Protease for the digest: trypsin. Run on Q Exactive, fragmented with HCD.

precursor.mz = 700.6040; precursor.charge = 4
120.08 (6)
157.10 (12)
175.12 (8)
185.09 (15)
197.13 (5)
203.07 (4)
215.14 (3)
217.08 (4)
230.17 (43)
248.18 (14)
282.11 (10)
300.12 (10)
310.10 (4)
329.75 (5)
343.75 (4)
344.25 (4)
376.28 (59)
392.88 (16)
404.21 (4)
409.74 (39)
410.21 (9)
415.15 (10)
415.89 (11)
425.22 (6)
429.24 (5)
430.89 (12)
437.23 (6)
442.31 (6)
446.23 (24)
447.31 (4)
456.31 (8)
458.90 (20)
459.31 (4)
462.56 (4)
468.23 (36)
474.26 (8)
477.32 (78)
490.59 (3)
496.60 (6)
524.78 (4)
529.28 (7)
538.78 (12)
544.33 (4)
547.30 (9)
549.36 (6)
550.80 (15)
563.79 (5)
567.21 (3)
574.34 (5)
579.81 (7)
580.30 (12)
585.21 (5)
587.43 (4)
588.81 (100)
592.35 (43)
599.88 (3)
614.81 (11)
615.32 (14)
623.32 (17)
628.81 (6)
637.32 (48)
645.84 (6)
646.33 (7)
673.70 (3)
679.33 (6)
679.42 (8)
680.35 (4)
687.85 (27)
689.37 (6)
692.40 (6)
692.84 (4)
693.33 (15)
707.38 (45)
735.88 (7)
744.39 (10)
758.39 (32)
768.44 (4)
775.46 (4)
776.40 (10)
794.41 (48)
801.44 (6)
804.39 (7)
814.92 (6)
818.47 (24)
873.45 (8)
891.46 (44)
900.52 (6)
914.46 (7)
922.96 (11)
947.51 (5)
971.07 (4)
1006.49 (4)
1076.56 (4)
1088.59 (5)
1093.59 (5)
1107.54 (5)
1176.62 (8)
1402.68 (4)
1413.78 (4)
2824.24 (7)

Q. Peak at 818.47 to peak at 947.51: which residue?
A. The match is glutamate (E): gap 129.04, residue mass 129.04.

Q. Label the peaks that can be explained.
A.
m/z 376.28: y1 +K[+229.1629]
m/z 477.32: y2 +T
m/z 592.35: y3 +D
m/z 707.38: y4 +D
m/z 794.41: y5 +S
m/z 891.46: y6 +P
m/z 446.23: y6++
m/z 1006.49: y7 +D
m/z 1107.54: y8 +T
m/z 818.47: b5
m/z 409.74: b5++
m/z 947.51: b6 +E
m/z 474.26: b6++
m/z 1076.56: b7 +E
m/z 538.78: b7++
m/z 459.31: y2-H2O
m/z 574.34: y3-H2O
m/z 689.37: y4-H2O
m/z 776.40: y5-H2O
m/z 873.45: y6-H2O
m/z 437.23: y6-H2O++
m/z 801.44: b5-NH3
m/z 1402.68: b10-CH4SO
m/z 282.11: internal-DPS-H2O
m/z 300.12: internal-DPS
m/z 415.15: internal-DPSD
m/z 120.08: imm F
m/z 230.17: intact tag

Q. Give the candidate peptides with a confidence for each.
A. [+229.1629]-RGLFDEEM[+15.9949]NEILTDPSDDTK[+229.1629] (prob. 0.90)

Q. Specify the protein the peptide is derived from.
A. Plectin (PLEC, Q15149), residues 4206 to 4225.

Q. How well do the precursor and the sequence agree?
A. The theoretical m/z is 700.5994, which gives an error of +6.5 ppm.